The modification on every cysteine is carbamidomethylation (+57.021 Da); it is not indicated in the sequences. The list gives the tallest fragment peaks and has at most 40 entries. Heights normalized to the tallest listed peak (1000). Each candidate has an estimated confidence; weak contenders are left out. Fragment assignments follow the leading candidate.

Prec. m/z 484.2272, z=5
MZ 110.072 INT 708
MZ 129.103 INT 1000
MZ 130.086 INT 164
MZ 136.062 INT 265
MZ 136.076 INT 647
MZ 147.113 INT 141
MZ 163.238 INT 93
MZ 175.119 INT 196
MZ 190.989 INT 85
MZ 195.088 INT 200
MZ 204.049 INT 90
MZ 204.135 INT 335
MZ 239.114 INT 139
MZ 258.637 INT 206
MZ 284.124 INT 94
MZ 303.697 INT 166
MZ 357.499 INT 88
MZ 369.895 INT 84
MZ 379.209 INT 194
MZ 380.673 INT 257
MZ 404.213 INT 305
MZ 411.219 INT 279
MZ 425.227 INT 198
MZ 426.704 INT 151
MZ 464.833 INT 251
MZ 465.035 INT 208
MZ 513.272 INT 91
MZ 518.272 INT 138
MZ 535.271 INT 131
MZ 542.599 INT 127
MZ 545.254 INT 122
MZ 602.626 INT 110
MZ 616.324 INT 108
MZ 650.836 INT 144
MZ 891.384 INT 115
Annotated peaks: 147.113: y1 | 204.135: y2 | 404.213: y4 | 425.227: y8++ | 616.324: y11++ | 411.219: y11+++ | 195.088: b2 | 379.209: b4 | 258.637: b5++ | 380.673: b7++ | 891.384: b8 | 129.103: y1-H2O | 130.086: y1-NH3 | 650.836: y12-H3PO4++ | 284.124: int EPG | 110.072: imm(H) | 136.076: imm(Y)
Leading candidate: HGLAHDEMKS(ph)PREPGYKAEGK
Match confidence: 0.99
Chemical formula: C100H158N31O35PS
Mass error: +0.1 ppm
Backbone bonds with an ion: 10 of 20
Precursor neutral mass: 2416.100 Da
Order not fixed by the main ion series: H1-G2, L3-A4, D6-E7, K9-S10, P11-E13, P14-K17, A18-E19

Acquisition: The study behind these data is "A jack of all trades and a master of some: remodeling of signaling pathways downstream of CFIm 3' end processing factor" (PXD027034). Sample source (organism): Homo sapiens. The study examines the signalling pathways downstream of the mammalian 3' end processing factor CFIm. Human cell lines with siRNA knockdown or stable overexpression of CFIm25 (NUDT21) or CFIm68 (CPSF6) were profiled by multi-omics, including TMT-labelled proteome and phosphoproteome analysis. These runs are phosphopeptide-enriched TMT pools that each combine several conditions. Recorded for this sample: material: cultured cells (cell line). The experiment used Q Exactive HF as its mass spectrometer.